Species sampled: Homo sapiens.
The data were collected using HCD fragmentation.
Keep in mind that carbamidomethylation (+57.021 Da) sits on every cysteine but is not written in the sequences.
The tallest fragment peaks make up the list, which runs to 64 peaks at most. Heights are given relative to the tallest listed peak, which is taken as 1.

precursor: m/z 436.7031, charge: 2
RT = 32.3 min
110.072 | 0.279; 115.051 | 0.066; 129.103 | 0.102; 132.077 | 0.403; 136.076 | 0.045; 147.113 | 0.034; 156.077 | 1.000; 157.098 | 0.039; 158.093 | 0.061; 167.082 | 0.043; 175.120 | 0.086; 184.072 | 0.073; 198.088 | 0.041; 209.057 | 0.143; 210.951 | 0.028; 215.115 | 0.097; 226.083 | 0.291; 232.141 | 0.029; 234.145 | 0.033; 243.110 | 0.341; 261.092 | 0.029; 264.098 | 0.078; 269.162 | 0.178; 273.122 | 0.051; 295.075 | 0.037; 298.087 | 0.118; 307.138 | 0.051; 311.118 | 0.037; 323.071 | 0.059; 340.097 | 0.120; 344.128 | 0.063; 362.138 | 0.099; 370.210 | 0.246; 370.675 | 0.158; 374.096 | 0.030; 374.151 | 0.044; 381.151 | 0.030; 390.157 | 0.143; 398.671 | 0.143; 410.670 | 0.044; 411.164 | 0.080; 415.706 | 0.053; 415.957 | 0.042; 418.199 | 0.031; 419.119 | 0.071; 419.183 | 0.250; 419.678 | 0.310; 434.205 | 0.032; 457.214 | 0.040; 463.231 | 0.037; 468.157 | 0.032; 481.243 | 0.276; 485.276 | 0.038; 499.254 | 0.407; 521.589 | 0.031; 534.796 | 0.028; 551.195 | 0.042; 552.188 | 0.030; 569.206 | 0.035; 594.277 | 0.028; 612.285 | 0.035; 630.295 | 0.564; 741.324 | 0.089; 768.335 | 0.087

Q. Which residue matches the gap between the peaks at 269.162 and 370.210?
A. They sit 101.048 apart, and that matches threonine (T) (residue mass 101.048).

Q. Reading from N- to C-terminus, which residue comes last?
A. Histidine (H).

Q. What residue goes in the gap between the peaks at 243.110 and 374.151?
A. Delta = 131.041; match: methionine (M) (residue mass 131.040).

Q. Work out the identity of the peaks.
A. y1 +H 156.077, y2 +L 269.162, y3 +T 370.210, y4 +E 499.254, y5 +M 630.295, b2 +NQ 243.110, b3 +M 374.151, y4-H2O 481.243, y5-H2O 612.285, y6-NH3 741.324, y6-H2O^2 370.675, b2-NH3 226.083, a2 215.115, internal ME 261.092, internal MET-H2O 344.128, internal MET 362.138, imm H 110.072

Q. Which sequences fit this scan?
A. NQMETLH
Est. probability: 0.98

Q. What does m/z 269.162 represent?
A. m/z 269.162 represents y2, namely the last 2 residues (LH), charge 1+.

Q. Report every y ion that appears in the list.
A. y1, y2, y3, y4 and y5.

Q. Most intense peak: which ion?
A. That peak, m/z 156.077, is y1: the last residue (H), charge 1+.